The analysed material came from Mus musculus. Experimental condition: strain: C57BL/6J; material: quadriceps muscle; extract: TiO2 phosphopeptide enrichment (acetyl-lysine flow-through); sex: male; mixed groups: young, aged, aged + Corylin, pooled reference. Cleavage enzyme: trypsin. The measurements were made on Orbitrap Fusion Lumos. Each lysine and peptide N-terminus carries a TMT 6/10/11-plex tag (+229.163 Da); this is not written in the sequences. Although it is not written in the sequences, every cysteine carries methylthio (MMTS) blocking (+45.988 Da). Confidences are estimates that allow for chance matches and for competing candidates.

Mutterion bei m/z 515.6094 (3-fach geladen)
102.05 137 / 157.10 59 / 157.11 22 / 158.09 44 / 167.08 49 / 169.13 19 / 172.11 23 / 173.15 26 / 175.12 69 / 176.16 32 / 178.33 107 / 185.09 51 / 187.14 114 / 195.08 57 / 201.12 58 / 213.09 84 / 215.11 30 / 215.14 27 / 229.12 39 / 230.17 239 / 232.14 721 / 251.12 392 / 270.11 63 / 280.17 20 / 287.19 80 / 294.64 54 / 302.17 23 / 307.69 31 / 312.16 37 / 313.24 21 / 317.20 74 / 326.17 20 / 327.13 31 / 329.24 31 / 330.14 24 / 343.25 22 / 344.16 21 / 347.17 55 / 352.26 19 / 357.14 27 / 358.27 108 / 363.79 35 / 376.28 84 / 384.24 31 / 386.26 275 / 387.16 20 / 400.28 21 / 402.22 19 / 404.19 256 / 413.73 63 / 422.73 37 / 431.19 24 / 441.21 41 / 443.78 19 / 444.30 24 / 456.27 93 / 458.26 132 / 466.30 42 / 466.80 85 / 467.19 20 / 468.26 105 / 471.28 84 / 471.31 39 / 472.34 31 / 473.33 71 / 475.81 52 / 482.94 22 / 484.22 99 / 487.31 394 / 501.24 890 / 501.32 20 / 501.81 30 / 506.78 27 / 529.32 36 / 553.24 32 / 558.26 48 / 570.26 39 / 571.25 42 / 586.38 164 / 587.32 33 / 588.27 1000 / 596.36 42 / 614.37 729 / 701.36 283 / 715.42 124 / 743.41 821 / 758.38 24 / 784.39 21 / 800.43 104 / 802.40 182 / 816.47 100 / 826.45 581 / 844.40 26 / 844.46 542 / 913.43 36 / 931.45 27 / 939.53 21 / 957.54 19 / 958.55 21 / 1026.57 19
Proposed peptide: GVQ[Deamidated]VETISPGDGR (98%)
Elemental formula: C62[13C]4H110N17[15N]O24 | Precursor error: +1.2 ppm | Matched intensity: 81% | Source protein: Peptidyl-prolyl cis-trans isomerase FKBP1A (Fkbp1a, P26883) | Protein positions: 2-14 | Residues the ladder does not order: Q3-V4
Matched peaks: y1 (175.12), y2 (232.14), y3 (347.17), y4 (404.19), y5 (501.24), y5^2 (251.12), y6 (588.27), y6^2 (294.64), y7 (701.36), y8 (802.40), y9 (931.45), b1 (287.19), b2 (386.26), b4 (614.37), b5 (743.41), b6 (844.46), b7 (957.54), y1-H2O (157.11), y1-NH3 (158.09), y2-NH3 (215.11), y3-NH3 (330.14), y4-NH3 (387.16), y5-NH3 (484.22), y6-H2O (570.26), y6-NH3 (571.25), y8-H2O (784.39), y9-H2O (913.43), b4-H2O (596.36), b6-H2O (826.45), b7-H2O (939.53), b8-H2O (1026.57), a2 (358.27), a3 (487.31), a4 (586.38), a5 (715.42), a6 (816.47), internal SP-CO (157.10), internal SP-H2O (167.08), internal SP (185.09), internal TI-CO (187.14), internal IS (201.12), internal TI (215.14), internal VQ[Deamidated] (229.12), internal PGD (270.11), internal TIS (302.17), internal PGDG (327.13), internal SPGD (357.14), E immonium (102.05), whole tag (230.17), b7+i (958.55)